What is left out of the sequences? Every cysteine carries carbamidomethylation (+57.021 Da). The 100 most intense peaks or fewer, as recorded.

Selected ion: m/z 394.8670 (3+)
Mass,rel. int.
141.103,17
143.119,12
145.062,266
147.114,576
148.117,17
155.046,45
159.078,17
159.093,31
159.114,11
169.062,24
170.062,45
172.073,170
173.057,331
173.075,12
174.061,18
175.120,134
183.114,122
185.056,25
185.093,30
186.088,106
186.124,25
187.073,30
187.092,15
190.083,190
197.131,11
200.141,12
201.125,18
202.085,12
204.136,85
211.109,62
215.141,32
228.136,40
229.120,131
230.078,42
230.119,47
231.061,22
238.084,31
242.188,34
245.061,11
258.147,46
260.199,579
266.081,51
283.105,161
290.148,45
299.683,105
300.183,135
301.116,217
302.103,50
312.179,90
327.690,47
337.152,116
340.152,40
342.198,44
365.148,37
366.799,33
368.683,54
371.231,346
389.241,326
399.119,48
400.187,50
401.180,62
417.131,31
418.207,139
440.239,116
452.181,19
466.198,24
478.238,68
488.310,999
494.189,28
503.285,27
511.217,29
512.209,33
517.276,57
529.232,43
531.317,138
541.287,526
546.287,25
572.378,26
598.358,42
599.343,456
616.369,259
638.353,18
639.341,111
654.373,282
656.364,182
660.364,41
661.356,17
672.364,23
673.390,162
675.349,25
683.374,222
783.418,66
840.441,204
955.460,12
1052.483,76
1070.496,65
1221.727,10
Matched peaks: 175.120: y1, 200.141: a2, 211.109: b2-17, 228.136: b2, 312.179: y2, 327.690: y5(2+), 400.187: b4, 440.239: y3, 478.238: y8(2+), 511.217: b5-18, 512.209: b5-17, 529.232: b5, 541.287: y4, 654.373: y5, 783.418: y6, 840.441: y7, 955.460: y8, 1052.483: y9-17
Assignment: LNN[+0.9840]GEITQHR (high, 99%)
Modifications: deamidation on N3
Molecular formula: C48H79N17O18
Share of listed intensity explained: 19%
Cleavages seen: 8 of 9
Source protein: C4b-binding protein alpha chain (C4BPA, P04003)
Residues: 370-379
Protein's organism: Homo sapiens
Neutral mass: 1181.579 Da

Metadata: Sample source (organism): Homo sapiens. Experimental condition: material: laser-microdissected glomeruli (FFPE kidney biopsy); clinical group: dense deposit disease. Protein digestion was performed with trypsin.